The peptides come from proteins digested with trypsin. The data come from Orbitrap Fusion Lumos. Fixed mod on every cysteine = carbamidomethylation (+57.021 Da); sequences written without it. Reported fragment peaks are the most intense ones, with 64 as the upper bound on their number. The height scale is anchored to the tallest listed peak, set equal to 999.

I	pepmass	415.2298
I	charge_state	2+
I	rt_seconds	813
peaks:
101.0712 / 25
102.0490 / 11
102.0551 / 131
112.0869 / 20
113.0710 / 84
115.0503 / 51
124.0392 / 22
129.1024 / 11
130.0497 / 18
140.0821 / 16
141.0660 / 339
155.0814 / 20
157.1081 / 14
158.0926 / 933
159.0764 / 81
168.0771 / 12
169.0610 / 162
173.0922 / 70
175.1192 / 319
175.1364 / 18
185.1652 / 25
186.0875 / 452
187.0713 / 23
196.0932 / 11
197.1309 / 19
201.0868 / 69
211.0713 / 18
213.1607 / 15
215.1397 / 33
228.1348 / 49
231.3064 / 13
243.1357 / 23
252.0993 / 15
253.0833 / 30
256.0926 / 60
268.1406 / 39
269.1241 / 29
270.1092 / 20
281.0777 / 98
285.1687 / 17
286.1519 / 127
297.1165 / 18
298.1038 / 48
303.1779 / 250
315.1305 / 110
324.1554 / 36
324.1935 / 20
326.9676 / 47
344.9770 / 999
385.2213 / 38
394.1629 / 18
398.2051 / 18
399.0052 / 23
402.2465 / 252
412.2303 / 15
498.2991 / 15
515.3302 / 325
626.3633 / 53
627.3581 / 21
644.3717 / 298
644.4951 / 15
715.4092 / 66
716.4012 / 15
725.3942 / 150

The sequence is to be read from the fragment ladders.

The precursor sits at m/z 415.2298 with charge 2+, so the neutral mass is 828.445 Da.

Reading the y ions from the C-terminus, with water plus a proton (19.018) as the start:
y1 175.1192: +156.1014 = R
y2 303.1779: +128.0587 = Q
y3 402.2465: +99.0686 = V
y4 515.3302: +113.0837 = L/I
y5 644.3717: +129.0415 = E
y6 715.4092: +71.0375 = A
MH+ minus the last y ion: 114.04 = N

From the N-terminus, the b series, with one proton (1.007) as its origin:
b2 186.0875: +185.0802 = possibly A + N, or G + Q (order not shown)
b3 315.1305: +129.0430 = E

The matched sequence, NAELVQR, has a theoretical mass of 828.445 Da. Telling L from I takes more than these masses.

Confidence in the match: secure, 99%
Peak labels: 101.0712 is immonium Q; 102.0551 is immonium E; 112.0869 is immonium R-NH3; 157.1081 is y1-H2O; 158.0926 is a2; 168.0771 is b2-H2O; 169.0610 is b2-NH3; 173.0922 is internal AE-CO; 175.1192 is y1; 185.1652 is internal LV-CO; 186.0875 is b2; 201.0868 is internal AE; 213.1607 is internal LV; 215.1397 is internal EL-CO; 228.1348 is internal VQ; 243.1357 is internal EL; 285.1687 is y2-H2O; 286.1519 is y2-NH3; 297.1165 is b3-H2O; 298.1038 is b3-NH3; 303.1779 is y2; 315.1305 is b3; 385.2213 is y3-NH3; 402.2465 is y3; 498.2991 is y4-NH3; 515.3302 is y4; 626.3633 is y5-H2O; 644.3717 is y5; 715.4092 is y6